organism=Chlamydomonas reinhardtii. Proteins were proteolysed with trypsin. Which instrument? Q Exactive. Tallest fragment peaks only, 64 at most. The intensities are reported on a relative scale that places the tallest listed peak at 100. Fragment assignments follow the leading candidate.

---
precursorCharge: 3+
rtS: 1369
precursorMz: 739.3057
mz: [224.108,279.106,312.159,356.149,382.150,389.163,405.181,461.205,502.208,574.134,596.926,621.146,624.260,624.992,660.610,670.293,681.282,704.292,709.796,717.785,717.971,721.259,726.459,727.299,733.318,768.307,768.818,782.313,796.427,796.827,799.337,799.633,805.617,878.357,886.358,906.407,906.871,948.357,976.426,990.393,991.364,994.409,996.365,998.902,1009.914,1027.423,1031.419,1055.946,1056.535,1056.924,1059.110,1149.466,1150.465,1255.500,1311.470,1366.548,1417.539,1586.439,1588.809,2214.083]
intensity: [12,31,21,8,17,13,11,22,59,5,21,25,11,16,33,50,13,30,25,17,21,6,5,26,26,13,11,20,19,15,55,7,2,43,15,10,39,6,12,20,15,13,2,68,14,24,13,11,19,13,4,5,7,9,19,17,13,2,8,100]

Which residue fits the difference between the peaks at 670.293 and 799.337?
Observed 129.044, residue mass 129.043, matched to glutamate (E).

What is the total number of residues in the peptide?
The peptide is 22 residues long.

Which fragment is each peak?
461.205 y6, 502.208 b5, 624.260 y7, 670.293 b7, 681.282 y8, 717.785 b13^2+, 768.307 b14^2+, 796.827 b15^2+, 799.337 b8, 878.357 b16^2+, 886.358 y18^2+, 906.871 b17^2+, 976.426 y11, 998.902 b19^2+, 1027.423 b20^2+, 1055.946 b21^2+, 1417.539 y14

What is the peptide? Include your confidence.
HGSYGPAEYDYGHTGYGPSGGS
Posterior probability: 0.99

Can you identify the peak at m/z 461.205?
The ion at m/z 461.205 is y6, corresponding to the last 6 residues (GPSGGS), charge 1+.